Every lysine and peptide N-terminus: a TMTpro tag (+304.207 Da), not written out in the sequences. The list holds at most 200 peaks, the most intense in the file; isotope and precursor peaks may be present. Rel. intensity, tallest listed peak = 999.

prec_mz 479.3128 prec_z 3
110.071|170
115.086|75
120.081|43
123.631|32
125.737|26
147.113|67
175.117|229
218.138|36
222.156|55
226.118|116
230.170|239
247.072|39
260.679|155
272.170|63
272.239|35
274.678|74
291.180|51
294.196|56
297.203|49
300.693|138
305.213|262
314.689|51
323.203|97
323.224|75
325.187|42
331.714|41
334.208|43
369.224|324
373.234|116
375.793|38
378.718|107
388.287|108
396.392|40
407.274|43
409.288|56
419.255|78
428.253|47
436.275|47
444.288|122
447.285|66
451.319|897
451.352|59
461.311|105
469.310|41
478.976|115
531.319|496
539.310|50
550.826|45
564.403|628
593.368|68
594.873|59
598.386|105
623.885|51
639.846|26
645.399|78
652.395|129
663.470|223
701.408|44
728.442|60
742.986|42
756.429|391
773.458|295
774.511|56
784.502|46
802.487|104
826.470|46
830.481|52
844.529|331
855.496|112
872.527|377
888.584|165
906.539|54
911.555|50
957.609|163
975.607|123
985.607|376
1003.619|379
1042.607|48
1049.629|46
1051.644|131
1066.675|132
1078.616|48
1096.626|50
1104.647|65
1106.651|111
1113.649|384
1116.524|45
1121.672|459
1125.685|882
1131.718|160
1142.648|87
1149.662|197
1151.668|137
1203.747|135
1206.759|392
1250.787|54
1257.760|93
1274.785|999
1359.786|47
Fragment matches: y1 +K (451.319), y2 +L (564.403), y3 +V (663.470), y5 +PQ (888.584), y6 +S (975.607), b1 +R (461.311), b2²⁺ +S (274.678), b3 +P (645.399), b3²⁺ (323.203), b4 +Q (773.458), b5 +V (872.527), b6 +L (985.607), y6-H2O (957.609), b2-NH3 (531.319), b3-NH3²⁺ (314.689), b4-NH3 (756.429), b4-NH3²⁺ (378.718), b5-NH3 (855.496), b5-NH3²⁺ (428.253), a5 (844.529), int. PQV (325.187), intact tag (305.213)
Best hit: RSPQVLK (99%)
Monoisotopic mass: 1434.9168 Da | Matched intensity: 37% | Backbone bonds with an ion: 6 of 6 | Taxon: Mus musculus | Precursor neutral mass: 1434.917 Da | Order not fixed by the main ion series: none

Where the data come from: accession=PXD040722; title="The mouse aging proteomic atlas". The sample was sourced from Mus musculus. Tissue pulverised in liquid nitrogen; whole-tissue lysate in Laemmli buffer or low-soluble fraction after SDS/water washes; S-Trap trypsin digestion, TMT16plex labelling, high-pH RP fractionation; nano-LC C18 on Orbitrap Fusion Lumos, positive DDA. Sample details: strain: C57BL/6J; genotype: wild type; mixed in run: ages 6, 15, 24 and 30 months. Digested with trypsin. The data come from Orbitrap Fusion Lumos.